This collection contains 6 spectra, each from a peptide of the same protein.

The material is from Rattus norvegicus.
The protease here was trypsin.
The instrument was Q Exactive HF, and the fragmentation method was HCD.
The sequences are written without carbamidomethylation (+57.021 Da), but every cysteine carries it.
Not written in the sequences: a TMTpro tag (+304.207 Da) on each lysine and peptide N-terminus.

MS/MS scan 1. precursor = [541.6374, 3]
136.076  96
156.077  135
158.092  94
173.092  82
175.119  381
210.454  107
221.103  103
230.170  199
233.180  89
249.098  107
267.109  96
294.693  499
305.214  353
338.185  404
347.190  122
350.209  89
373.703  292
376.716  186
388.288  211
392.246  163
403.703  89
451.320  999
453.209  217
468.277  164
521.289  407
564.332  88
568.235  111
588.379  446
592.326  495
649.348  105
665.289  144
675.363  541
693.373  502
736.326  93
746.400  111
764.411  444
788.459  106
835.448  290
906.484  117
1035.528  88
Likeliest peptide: SEATAAAEHK, secure, 99%
Marked peaks:
451.320: y1
675.363: b4-H2O
693.373: b4
294.693: y2(2+)
592.326: b3
588.379: y2
764.411: b5
521.289: b2
305.214: tag ion
835.448: b6
392.246: b1
906.484: b7
746.400: b5-H2O
249.098: internal-EH-H2O
788.459: y4
267.109: internal-EH
350.209: y3-H2O(2+)
1035.528: b8
564.332: a3
173.092: internal-AT

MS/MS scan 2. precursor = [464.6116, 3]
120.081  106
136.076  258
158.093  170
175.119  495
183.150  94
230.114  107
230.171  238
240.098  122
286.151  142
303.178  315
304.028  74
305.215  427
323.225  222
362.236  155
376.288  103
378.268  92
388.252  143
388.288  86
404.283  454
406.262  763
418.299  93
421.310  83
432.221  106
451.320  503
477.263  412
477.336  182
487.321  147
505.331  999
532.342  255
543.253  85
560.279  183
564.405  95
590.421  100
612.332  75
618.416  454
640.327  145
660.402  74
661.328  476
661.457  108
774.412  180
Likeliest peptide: TVIITQEQR, secure, 99%
Marked peaks:
505.331: b2
406.262: b1
175.119: y1
661.328: y5
618.416: b3
305.215: tag ion
303.178: y2
560.279: y4
477.336: a2
774.412: y6
158.093: y1-NH3
487.321: b2-H2O
286.151: y2-NH3
230.114: internal-TQ
432.221: y3
590.421: a3
378.268: a1
543.253: y4-NH3

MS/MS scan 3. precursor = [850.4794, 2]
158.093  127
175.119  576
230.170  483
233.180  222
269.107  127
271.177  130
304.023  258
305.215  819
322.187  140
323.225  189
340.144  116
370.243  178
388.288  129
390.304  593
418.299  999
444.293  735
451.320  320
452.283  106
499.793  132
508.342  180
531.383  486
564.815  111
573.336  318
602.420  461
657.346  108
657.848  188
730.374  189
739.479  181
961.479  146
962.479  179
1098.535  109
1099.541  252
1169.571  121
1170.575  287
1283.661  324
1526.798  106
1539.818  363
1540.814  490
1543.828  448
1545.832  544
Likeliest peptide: LLAHMQEEGVIR, secure, 99%
Marked peaks:
418.299: b1
305.215: tag ion
444.293: y4
390.304: a1
175.119: y1
531.383: b2
602.420: b3
573.336: y5
739.479: b4
370.243: y3-NH3
961.479: y8
322.187: internal-LAH
499.793: b6(2+)
271.177: y2-NH3
158.093: y1-NH3
269.107: internal-HM
1169.571: y10
340.144: internal-AHM
1098.535: y9
657.346: b9(2+)

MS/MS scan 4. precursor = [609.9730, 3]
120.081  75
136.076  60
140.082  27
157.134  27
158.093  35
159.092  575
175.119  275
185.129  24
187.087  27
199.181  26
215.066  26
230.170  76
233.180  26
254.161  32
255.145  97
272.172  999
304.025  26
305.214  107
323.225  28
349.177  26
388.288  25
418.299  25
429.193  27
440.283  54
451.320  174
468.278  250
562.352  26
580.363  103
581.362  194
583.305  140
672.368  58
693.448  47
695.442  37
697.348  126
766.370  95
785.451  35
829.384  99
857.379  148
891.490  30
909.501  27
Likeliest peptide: YDNCWLALTDPR, secure, 99%
Marked peaks:
272.172: y2
159.092: W immonium
175.119: y1
468.278: b1
857.379: b4
583.305: b2
697.348: b3
305.214: tag ion
829.384: a4
255.145: y2-NH3
136.076: Y immonium
672.368: y6
440.283: a1
158.093: y1-NH3
785.451: y7
254.161: y2-H2O
157.134: internal-LA-CO
185.129: internal-LA

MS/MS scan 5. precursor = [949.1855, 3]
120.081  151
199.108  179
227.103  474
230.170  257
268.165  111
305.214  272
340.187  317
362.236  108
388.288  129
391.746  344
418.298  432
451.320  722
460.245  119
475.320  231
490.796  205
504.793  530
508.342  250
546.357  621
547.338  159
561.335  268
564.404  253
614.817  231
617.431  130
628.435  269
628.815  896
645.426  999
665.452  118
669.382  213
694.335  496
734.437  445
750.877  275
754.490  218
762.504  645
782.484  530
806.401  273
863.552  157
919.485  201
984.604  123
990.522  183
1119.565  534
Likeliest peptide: EEGWLAEHMLILGITNPEGK, secure, 99%
Marked peaks:
628.815: b8(2+)
451.320: y1
1119.565: b7
694.335: b9(2+)
734.437: y4
750.877: b10(2+)
806.401: b4
305.214: tag ion
508.342: y2
919.485: b5
990.522: b6

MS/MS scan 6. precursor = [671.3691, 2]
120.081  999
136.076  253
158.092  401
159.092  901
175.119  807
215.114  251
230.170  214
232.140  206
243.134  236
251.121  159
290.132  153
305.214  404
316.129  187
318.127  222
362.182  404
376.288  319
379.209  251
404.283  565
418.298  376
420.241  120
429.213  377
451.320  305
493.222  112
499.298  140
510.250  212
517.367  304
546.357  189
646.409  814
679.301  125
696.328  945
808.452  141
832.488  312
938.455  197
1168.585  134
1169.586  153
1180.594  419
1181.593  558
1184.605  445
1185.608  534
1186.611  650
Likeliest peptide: VLEWMFGR, secure, 99%
Marked peaks:
120.081: F immonium
696.328: y5
159.092: W immonium
646.409: b3
175.119: y1
404.283: b1
305.214: tag ion
362.182: y3-NH3
158.092: y1-NH3
429.213: internal-LEW
376.288: a1
832.488: b4
517.367: b2
215.114: y2-NH3
379.209: y3
243.134: internal-LE
318.127: internal-WM
510.250: y4
232.140: y2
938.455: y7
316.129: internal-EW
290.132: internal-WM-CO
679.301: y5-NH3
493.222: y4-NH3

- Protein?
  Phosphoenolpyruvate carboxykinase, cytosolic [GTP] (Pck1, P07379).

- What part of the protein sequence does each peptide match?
  LLAHMQEEGVIR (56-67), YDNCWLALTDPR (72-83), TVIITQEQR (92-100), EEGWLAEHMLILGITNPEGK (257-276), SEATAAAEHK (462-471), VLEWMFGR (536-543).

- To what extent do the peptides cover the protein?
  The peptides include 71 of the 622 residues of the protein (11%).